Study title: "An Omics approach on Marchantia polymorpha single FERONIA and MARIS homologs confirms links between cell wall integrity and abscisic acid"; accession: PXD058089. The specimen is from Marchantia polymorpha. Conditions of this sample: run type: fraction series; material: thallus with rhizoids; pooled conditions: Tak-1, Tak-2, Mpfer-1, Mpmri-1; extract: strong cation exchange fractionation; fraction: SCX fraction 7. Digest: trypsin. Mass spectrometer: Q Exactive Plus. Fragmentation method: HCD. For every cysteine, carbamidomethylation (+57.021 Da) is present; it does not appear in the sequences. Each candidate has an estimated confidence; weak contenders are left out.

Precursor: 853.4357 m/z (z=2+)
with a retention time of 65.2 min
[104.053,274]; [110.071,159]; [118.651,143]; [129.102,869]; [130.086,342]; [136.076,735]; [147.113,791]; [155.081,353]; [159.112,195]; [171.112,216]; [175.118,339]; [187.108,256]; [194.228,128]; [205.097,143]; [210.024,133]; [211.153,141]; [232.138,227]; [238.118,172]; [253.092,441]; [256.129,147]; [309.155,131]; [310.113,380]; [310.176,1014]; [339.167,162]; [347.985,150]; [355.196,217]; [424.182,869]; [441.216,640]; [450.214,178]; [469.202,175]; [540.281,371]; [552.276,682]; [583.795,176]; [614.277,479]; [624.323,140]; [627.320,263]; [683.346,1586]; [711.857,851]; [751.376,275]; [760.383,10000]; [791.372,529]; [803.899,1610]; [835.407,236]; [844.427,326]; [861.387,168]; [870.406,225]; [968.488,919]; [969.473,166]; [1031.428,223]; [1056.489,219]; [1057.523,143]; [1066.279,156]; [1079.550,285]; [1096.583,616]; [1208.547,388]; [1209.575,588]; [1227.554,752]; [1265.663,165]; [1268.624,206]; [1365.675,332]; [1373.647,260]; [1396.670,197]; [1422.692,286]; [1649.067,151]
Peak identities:
104.053  M immonium
129.102  y1-H2O
130.086  y1-NH3
136.076  Y immonium
147.113  y1
155.081  internal-PG
159.112  a2
187.108  b2
309.155  internal-PGPG
310.176  y2
339.167  internal-SPGP
424.182  y3-NH3
441.216  y3
540.281  y4
552.276  internal-PGPGDK
583.795  b12++
624.323  b13-H2O++
627.320  y5
683.346  y12++
711.857  y13++
751.376  y14-H2O++
760.383  y14++
803.899  y15++
844.427  prec-H2O++
968.488  y8
1079.550  b11
1096.583  y9
1265.663  b13
1268.624  y11
1365.675  y12
1396.670  b14
1422.692  y13
Sequences that fit: {"VSPGPGDKPMISVMYK": 0.99}
Mods: none | Calculated mass: 1704.8579 Da | Explained intensity: 76% | Source protein: Uncharacterized protein (AXG93_3506s1130, A0A176VKF2) | Location: 97-112 | Species: Marchantia polymorpha | Observed mass: 1704.857 Da | Residues the ladder does not order: G6-D7, P9-I11